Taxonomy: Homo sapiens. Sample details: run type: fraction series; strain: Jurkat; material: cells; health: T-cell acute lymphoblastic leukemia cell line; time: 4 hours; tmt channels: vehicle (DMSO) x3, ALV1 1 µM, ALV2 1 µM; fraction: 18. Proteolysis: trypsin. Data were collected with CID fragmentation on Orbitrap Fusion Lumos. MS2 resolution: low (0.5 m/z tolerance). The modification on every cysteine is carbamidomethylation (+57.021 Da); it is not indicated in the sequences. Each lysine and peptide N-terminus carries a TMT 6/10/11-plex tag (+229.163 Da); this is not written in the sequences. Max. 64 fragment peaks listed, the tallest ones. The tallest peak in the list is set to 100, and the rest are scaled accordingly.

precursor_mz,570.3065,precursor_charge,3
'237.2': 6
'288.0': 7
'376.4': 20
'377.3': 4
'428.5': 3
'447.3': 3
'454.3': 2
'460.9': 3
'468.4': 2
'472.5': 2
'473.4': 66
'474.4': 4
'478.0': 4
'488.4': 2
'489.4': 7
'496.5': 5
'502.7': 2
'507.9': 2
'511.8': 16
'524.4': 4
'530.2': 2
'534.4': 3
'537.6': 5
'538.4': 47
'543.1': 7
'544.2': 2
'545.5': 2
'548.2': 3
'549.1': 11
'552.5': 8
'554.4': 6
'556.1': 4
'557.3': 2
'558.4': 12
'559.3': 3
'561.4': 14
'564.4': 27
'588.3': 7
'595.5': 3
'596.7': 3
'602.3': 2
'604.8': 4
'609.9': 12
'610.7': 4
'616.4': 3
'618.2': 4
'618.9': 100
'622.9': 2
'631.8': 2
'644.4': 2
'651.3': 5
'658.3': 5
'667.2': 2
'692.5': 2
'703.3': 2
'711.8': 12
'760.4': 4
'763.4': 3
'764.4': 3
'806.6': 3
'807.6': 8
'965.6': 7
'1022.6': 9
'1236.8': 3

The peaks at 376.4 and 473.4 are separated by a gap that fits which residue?
Gap: 97.0 | Match: proline (P) | Residue mass: 97.1

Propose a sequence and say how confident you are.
{"VVCDGM(ox)DLTPK": "confident, 99%"}

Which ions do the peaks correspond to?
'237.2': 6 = ?
'288.0': 7 = ?
'376.4': 20 = y1
'377.3': 4 = y1 13C
'428.5': 3 = b2
'447.3': 3 = ?
'454.3': 2 = b6++
'460.9': 3 = ?
'468.4': 2 = ?
'472.5': 2 = ?
'473.4': 66 = y2
'474.4': 4 = y2 13C
'478.0': 4 = ?
'488.4': 2 = ?
'489.4': 7 = ?
'496.5': 5 = ?
'502.7': 2 = ?
'507.9': 2 = ?
'511.8': 16 = b7++
'524.4': 4 = ?
'530.2': 2 = ?
'534.4': 3 = ?
'537.6': 5 = ?
'538.4': 47 = ?
'543.1': 7 = ?
'544.2': 2 = ?
'545.5': 2 = ?
'548.2': 3 = ?
'549.1': 11 = ?
'552.5': 8 = y8-H2O++
'554.4': 6 = ?
'556.1': 4 = ?
'557.3': 2 = ?
'558.4': 12 = ?
'559.3': 3 = ?
'561.4': 14 = y8++
'564.4': 27 = p-H2O+++
'588.3': 7 = b3
'595.5': 3 = ?
'596.7': 3 = ?
'602.3': 2 = ?
'604.8': 4 = ?
'609.9': 12 = b9-H2O++
'610.7': 4 = ?
'616.4': 3 = ?
'618.2': 4 = ?
'618.9': 100 = b9++
'622.9': 2 = ?
'631.8': 2 = ?
'644.4': 2 = ?
'651.3': 5 = ?
'658.3': 5 = ?
'667.2': 2 = ?
'692.5': 2 = ?
'703.3': 2 = b4
'711.8': 12 = ?
'760.4': 4 = b5
'763.4': 3 = ?
'764.4': 3 = ?
'806.6': 3 = ?
'807.6': 8 = ?
'965.6': 7 = ?
'1022.6': 9 = b7
'1236.8': 3 = b9

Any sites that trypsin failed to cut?
Count: 0.

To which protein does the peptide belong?
Diacylglycerol kinase zeta (DGKZ, Q13574), residues 506 to 516.

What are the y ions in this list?
y1, y2 and y8.

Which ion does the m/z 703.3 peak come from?
m/z 703.3 = b4; the first 4 residues (VVCD), charge 1+.